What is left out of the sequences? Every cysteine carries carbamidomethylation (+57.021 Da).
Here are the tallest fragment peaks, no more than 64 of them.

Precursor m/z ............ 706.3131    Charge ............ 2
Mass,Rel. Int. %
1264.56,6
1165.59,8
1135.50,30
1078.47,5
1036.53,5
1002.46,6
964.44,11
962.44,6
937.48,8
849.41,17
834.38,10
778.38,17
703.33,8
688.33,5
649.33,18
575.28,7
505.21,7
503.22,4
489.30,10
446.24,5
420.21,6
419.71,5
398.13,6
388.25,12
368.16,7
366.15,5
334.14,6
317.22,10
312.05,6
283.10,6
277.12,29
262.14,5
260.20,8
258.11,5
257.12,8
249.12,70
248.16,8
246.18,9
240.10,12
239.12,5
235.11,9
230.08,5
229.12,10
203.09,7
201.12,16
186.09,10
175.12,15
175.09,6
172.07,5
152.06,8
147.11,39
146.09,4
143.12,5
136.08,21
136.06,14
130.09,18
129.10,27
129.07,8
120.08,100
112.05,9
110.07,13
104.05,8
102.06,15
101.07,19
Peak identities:
- y1, 147.11
- y2, 260.20
- y3, 317.22
- y4, 388.25
- y5, 489.30
- y6, 649.33
- y7, 778.38
- y8, 849.41
- y9, 964.44
- y10, 1078.47
- y11, 1135.50
- y12, 1264.56
- b2, 277.12
- b3, 334.14
- y1-H2O, 129.10
- y1-NH3, 130.09
- a2, 249.12
- AG-CO internal, 101.07
- AG internal, 129.07
- GN internal, 172.07
- Imm-E, 102.06
- Imm-F, 120.08
Hits:
1. FEGNDAECTAGLK	99%
Modified residues: only the fixed ones
Calculated monoisotopic mass: 1410.6085 Da
Precursor error: +2.2 ppm
Bond coverage: 12 of 12
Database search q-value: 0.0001
Protein match: RNA polymerase II subunit A C-terminal domain phosphatase (fcp-1, Q95QG8)
Residues: 5-17
Protein's organism: Caenorhabditis elegans
Observed mass: 1410.612 Da
Residues whose order the peaks leave open: none

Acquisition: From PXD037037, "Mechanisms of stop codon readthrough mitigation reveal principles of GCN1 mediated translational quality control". Species listed for the study: Caenorhabditis elegans and Homo sapiens. The proteins underwent trypsin digestion. Setup: Q Exactive HF, HCD.